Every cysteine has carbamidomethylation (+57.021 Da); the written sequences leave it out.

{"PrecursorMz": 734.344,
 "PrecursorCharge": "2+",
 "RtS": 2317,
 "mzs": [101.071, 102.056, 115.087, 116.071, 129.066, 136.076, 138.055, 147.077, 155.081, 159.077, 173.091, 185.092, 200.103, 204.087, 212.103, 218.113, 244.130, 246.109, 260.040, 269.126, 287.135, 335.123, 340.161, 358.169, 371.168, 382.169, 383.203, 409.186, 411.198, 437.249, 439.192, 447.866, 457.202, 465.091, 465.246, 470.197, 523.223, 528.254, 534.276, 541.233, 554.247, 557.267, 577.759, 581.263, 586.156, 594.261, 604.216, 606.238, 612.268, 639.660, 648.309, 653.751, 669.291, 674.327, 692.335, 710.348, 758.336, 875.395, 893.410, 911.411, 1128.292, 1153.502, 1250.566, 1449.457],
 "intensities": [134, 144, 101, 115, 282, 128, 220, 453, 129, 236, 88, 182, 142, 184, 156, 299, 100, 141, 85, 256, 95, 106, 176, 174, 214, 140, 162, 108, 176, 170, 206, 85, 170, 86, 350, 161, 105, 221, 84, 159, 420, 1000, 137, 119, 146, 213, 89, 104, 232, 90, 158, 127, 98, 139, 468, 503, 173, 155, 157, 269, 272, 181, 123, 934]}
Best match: TGSPGGPGVGGSPGGGAAGA
Estimated confidence: 0.90
Mods: none
Molecular formula: C59H94N20O24
Matched intensity: 48%
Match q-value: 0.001
Organism: Mus musculus
Assignments: y2-18 129.066 | y2 147.077 | b2 159.077 | y3-18 200.103 | PGG internal 212.103 | y3 218.113 | b3 246.109 | GGPG internal 269.126 | PGGGA internal 340.161 | b5-18 382.169 | PGGGAA internal 411.198 | b6-18 439.192 | b6 457.202 | PGGPGV internal 465.246 | b7 554.247 | y8 557.267 | b9-18 692.335 | b9 710.348 | y11 758.336 | b12-18 893.410 | b12 911.411 | b17 1250.566

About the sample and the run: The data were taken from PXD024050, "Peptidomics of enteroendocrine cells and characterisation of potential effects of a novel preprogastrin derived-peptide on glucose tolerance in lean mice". The sample is from Mus musculus. No digest: the peptides were measured without adding a protease. The spectra were recorded on Q Exactive.